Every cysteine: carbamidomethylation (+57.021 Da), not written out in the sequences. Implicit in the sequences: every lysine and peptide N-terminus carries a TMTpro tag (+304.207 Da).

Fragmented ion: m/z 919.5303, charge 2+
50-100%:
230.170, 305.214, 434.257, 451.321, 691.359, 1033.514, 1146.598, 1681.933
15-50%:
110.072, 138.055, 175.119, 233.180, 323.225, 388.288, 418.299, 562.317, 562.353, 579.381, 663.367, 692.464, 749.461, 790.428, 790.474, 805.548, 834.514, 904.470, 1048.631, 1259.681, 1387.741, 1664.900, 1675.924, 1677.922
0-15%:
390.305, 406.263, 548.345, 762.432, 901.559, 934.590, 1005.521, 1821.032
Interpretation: EQEVNELLQK
P(correct): 99%
PTMs: only the fixed ones | Elemental formula: C68[13C]14H138N16[15N]4O26 | Calculated monoisotopic mass: 1837.0442 Da | Precursor mass error: +1.0 ppm | Cleavages seen: 9 of 9 | Source protein: Ankycorbin (RAI14, Q9P0K7) | Taxon: Homo sapiens
Peak assignments:
ion	m/z
whole tag	305.214
a1	406.263
b1	434.257
y1	451.321
b2	562.317
y2-NH3	562.353
y2	579.381
a3	663.367
b3	691.359
y3	692.464
a4	762.432
b4	790.428
y4	805.548
b5	904.470
y5	934.590
a6	1005.521
b6	1033.514
y6	1048.631
b7	1146.598
b8	1259.681
b9	1387.741

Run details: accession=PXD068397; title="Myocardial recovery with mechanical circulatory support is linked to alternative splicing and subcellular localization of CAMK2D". Material from Homo sapiens was analysed. For digestion, trypsin was used. Acquisition was done on Q Exactive HF-X. The software merged each recognised isotope cluster into one peak at charge 1.